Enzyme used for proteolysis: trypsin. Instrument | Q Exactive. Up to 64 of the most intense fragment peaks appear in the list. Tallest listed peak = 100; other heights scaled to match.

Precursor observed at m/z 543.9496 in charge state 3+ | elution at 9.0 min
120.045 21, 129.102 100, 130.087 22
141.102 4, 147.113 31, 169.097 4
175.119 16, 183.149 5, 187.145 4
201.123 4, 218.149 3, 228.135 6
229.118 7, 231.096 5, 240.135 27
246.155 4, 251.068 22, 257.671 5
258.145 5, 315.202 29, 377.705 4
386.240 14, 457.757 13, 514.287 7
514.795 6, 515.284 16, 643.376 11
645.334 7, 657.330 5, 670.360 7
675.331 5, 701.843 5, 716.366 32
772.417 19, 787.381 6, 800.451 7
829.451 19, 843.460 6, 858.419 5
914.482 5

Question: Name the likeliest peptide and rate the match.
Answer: KVEETEAAEEKAPAK (confident, 99%)

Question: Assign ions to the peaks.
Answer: {"y1-H2O": 129.102, "y1-NH3": 130.087, "y1": 147.113, "y2-NH3": 201.123, "y2": 218.149, "internal APA": 240.135, "y5++": 257.671, "y3": 315.202, "y7-H2O++": 377.705, "y4": 386.240, "y6": 643.376, "y13++": 701.843, "y7": 772.417, "b7": 787.381, "y8": 843.460, "b8": 858.419}

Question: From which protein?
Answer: DNA topoisomerase 1 (topA, Q1D812), residues 394 to 408.

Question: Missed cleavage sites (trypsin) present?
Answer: Missed cleavages: 2; C-terminal to K1 and K11.

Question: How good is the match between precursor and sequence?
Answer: That is an error of +0.8 ppm, since the calculated m/z is 543.9492.

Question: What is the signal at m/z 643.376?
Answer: m/z 643.376 is assigned as y6, that is, the last 6 residues (EKAPAK), charge 1+.